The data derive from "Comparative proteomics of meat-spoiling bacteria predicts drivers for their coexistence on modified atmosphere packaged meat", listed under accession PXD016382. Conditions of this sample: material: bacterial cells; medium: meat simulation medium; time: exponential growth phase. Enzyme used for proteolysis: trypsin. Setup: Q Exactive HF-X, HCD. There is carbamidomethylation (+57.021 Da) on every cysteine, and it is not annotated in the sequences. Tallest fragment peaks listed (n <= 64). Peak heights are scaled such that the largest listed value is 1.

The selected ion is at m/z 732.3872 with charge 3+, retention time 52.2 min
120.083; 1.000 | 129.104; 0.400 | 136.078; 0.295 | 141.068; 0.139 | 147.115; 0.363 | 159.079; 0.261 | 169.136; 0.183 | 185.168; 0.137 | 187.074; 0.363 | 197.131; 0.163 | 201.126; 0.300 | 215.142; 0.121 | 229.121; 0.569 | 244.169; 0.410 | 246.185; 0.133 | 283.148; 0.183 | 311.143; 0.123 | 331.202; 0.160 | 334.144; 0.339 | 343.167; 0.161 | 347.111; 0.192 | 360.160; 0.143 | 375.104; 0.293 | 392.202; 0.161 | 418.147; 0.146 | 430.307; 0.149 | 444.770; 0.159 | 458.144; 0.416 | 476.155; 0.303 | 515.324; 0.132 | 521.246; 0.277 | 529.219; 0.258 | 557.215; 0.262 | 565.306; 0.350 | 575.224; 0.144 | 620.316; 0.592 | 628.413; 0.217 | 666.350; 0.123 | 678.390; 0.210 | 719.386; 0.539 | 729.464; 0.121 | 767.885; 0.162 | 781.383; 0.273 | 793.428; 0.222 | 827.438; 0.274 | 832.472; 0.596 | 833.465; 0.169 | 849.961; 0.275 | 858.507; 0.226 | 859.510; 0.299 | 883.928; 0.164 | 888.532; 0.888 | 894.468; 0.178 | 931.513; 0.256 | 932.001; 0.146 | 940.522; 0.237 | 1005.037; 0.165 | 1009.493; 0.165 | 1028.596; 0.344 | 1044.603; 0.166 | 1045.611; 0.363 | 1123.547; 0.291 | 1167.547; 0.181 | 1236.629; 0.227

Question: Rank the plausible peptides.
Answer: GEFYLNGEKEPVLVVENMK (99%)

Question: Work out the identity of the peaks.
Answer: F immonium (120.08); y1-H2O (129.10); Y immonium (136.08); y1 (147.12); a2 (159.08); b2 (187.07); b3 (334.14); internal VEN (343.17); y3 (392.20); y4 (521.25); y5 (620.32); y6 (719.39); y14^2 (793.43); y7 (832.47); y17^2 (1005.04); y9 (1028.60); b10 (1167.55)

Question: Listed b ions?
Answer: b2, b3 and b10.